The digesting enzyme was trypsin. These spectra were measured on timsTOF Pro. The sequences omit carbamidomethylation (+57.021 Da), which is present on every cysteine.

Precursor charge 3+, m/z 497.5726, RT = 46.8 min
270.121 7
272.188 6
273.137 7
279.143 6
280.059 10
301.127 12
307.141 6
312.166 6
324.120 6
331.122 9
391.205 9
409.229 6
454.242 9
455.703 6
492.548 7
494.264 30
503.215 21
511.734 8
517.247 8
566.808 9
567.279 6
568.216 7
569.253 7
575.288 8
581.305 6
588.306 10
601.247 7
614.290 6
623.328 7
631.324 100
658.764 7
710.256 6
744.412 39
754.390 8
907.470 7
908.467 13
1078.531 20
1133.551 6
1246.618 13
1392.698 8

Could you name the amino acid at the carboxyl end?
R = arginine.

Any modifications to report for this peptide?
Nope.

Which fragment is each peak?
494.26 [y4] | 631.32 [y5 +H] | 744.41 [y6 +I] | 907.47 [y7 +Y] | 454.24 [y7++] | 1078.53 [y9 +GN] | 575.29 [y10++ +A] | 1246.62 [y11 +P] | 324.12 [b3-H2O] | 301.13 [int HY]

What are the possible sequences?
1. EDPAGNYIHYGVR (prob. 0.99)